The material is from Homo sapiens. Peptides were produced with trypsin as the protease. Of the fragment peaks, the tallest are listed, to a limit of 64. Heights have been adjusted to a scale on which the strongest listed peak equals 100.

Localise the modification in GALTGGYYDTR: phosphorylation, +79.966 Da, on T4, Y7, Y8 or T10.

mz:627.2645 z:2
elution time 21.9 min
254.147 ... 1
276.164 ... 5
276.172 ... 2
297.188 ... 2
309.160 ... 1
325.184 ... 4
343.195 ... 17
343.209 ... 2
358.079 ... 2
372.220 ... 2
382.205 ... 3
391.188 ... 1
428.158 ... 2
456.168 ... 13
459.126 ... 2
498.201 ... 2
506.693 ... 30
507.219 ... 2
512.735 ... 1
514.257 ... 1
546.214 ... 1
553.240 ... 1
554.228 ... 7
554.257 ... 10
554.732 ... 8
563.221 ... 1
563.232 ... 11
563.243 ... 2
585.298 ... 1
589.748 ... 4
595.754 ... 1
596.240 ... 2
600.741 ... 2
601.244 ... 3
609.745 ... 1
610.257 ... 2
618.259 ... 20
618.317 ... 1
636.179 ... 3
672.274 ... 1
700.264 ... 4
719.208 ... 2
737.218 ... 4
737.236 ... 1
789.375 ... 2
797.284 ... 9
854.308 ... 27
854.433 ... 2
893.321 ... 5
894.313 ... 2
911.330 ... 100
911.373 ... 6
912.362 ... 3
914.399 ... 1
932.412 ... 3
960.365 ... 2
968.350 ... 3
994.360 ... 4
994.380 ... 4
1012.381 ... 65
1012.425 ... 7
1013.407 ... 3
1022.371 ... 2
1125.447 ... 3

ion(s): y4 at 554.257 and b7 at 700.264 | fits: Y7 | does not fit: Y8. Take b4 at 343.195, y6 at 854.308 and y7 at 911.330: this evidence fits Y7 and not T4. What is seen for y2 at 276.164, y4 at 554.257 and b7 at 700.264 fits Y7 and does not fit T10. The site is Y7, that is, GALTGGY[+79.9663]YDTR.

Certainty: very high, 98%
Fragment matches: 276.164 is y2, 325.184 is b4-H2O, 343.195 is b4, 358.079 is int. GGY[+79.9663], 382.205 is b5-H2O, 391.188 is y3, 456.168 is y7++, 459.126 is int. TGGY[+79.9663], 506.693 is y8++, 554.228 is y9-H2O++, 554.257 is y4, 554.732 is y9-H2O++ isotope, 563.232 is y9++, 589.748 is y10-H2O++, 618.259 is precursor-H2O++, 672.274 is a7, 700.264 is b7, 797.284 is y5, 854.308 is y6, 893.321 is y7-H2O, 894.313 is y7-NH3, 911.330 is y7, 960.365 is b9-H2O, 994.360 is y8-H2O, 1012.381 is y8, 1125.447 is y9